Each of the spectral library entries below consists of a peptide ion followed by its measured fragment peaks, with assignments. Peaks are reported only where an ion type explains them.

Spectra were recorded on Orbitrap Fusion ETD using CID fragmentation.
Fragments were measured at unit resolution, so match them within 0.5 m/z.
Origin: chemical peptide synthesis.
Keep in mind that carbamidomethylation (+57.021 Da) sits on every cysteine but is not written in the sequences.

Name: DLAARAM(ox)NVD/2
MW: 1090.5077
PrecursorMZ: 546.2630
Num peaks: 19
201.12 4 a2
229.07 4 b2
300.13 3 b3
347.13 3 y3
371.14 3 b4
479.83 100 b9^2 or y9-H2O^2
494.16 3 y4
510.26 3 b5-NH3
527.30 7 b5
537.03 30 parent-H2O^2
565.26 2 y5
598.30 3 b6
721.28 4 y6
745.39 9 b7
746.37 2 b7 M+1
792.34 6 y7
859.41 7 b8
863.39 7 y8
864.37 2 y8 M+1
Confidence: 0.99

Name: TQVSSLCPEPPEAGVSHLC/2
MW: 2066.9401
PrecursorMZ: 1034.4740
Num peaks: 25
616.40 10 b6
672.30 11 y6
743.38 7 y7
758.38 10 b7-H2O
776.28 13 b7
870.50 7 y16^2
920.02 14 y17^2
945.46 13 b18^2
1002.42 37 b9
1003.55 8 b9 M+1
1066.44 84 y10
1067.46 17 y10 M+1
1195.48 4 y11
1292.57 100 y12
1293.54 31 y12 M+1
1325.55 6 b12
1396.63 6 b13
1435.58 7 b14-H2O
1452.58 46 y13
1453.52 14 y13 M+1
1552.75 4 b15
1565.76 5 y14
1652.67 6 y15
1739.76 6 y16
1740.82 4 y16 M+1
Confidence: 0.99